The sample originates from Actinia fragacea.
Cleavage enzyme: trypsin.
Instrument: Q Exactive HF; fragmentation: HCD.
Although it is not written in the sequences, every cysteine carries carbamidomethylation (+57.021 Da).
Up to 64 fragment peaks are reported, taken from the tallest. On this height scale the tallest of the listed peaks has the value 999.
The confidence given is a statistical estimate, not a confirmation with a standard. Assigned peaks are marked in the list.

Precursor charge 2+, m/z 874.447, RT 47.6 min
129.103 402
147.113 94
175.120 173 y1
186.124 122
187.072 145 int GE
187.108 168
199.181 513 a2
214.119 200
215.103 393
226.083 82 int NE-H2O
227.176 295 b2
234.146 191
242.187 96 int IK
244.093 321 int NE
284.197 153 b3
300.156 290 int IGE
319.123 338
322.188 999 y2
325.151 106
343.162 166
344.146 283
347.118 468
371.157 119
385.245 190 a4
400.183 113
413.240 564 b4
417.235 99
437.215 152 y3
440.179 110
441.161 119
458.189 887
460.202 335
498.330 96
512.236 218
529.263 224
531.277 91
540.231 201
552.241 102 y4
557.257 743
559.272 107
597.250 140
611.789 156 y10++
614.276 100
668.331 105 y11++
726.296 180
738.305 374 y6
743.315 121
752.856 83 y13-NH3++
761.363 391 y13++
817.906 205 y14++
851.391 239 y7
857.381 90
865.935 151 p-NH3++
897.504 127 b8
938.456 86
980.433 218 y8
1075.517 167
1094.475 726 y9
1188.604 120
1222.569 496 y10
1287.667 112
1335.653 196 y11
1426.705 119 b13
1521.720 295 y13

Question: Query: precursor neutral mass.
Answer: With 1.00728 as the proton mass, (m/z − 1.00728) × 2 = 1746.879 Da.

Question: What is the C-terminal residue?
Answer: Arginine (R)

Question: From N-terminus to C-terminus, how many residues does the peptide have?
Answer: A total of 15 residues.

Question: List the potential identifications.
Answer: IIGEIKNELGEDDFR (near certain)

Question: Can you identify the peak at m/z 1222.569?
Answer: The signal at m/z 1222.569 is annotated y10: the last 10 residues (KNELGEDDFR), charge 1+.

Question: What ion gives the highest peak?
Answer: m/z 322.188 is assigned as y2, that is, the last 2 residues (FR), charge 1+.